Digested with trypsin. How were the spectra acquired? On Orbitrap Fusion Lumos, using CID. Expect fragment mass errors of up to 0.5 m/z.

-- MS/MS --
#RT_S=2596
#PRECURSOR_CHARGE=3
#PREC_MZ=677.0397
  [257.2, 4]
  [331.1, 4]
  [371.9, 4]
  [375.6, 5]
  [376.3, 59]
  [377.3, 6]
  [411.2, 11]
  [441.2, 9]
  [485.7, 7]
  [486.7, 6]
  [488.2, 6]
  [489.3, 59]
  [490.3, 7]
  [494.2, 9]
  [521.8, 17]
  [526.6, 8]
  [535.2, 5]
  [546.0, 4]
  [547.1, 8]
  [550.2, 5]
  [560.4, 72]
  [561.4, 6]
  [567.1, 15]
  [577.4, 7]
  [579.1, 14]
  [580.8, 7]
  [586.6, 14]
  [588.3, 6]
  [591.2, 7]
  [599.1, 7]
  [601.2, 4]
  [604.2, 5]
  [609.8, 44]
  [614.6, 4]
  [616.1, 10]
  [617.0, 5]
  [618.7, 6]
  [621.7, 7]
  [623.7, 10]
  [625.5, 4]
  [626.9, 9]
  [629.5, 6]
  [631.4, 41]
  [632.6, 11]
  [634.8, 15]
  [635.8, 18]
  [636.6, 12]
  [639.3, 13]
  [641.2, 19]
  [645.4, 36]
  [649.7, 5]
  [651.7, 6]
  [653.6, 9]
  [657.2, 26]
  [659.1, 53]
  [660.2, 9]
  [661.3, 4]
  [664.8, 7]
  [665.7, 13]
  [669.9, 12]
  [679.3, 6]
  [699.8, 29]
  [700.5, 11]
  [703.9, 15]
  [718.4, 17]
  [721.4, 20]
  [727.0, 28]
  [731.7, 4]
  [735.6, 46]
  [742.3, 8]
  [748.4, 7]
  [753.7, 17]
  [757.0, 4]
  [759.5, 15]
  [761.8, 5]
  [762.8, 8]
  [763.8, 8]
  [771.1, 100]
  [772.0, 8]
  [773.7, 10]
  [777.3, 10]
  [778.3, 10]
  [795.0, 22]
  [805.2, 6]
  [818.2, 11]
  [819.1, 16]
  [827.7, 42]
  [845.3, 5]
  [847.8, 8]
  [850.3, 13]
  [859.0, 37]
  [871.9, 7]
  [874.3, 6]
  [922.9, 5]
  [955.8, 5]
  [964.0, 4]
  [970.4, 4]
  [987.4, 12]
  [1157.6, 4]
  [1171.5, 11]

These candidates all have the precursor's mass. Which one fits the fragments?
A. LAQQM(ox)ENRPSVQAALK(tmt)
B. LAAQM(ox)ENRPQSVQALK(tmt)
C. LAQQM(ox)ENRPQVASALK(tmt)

It is A, LAQQM(ox)ENRPSVQAALK(tmt).

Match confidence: secure, 99%
Interpreted peaks: b14^2 = 771.1 | y3 = 560.4 | y2 = 489.3 | y1 = 376.3 | b13^2 = 735.6 | b15^2 = 827.7 | y4 = 631.4 | y13^2 = 859.0 | b12^2 = 699.8 | y10^2 = 657.2 | y12^2 = 795.0 | y11^2 = 721.4 | b11^2 = 635.8 | y8^2 = 521.8 | y5 = 759.5 | b8 = 987.4 | b10 = 1171.5 | b4 = 441.2 | b8^2 = 494.2 | b11-18^2 = 626.9 | y2 isotope = 490.3 | y1 isotope = 377.3 | y3 isotope = 561.4 | b5 = 588.3 | b8-17 = 970.4